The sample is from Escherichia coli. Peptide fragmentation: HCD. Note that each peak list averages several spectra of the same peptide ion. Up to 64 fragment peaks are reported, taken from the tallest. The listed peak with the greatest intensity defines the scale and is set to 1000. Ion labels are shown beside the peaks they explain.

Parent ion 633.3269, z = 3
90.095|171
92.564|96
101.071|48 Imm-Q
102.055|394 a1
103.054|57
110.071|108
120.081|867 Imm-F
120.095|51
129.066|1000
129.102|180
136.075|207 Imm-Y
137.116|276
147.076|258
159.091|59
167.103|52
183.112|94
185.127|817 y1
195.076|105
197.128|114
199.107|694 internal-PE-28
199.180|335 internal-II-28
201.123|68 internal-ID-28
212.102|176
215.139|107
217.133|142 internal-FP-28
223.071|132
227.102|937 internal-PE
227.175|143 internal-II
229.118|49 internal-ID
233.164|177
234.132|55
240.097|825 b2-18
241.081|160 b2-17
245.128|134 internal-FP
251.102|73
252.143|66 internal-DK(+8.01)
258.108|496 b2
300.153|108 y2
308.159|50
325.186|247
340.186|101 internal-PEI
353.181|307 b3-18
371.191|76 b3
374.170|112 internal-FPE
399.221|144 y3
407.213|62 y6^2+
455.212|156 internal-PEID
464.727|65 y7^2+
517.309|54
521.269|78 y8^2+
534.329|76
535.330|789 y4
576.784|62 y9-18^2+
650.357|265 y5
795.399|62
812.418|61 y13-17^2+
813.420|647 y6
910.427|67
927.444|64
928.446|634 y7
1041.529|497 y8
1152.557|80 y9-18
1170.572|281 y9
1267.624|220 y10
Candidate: EQIIFPEIDYDK(+8.01)VDR(+10.01) - 99%
PTMs: a heavy SILAC label on K12 and a heavy SILAC label on R15
Elemental formula: C73[13C]12H130N14[15N]6O28
Cleavages seen: 12 of 14
Protein: Large ribosomal subunit protein uL5 (rplE, P62399)
Order not fixed by the main ion series: E1-Q2, I4-F5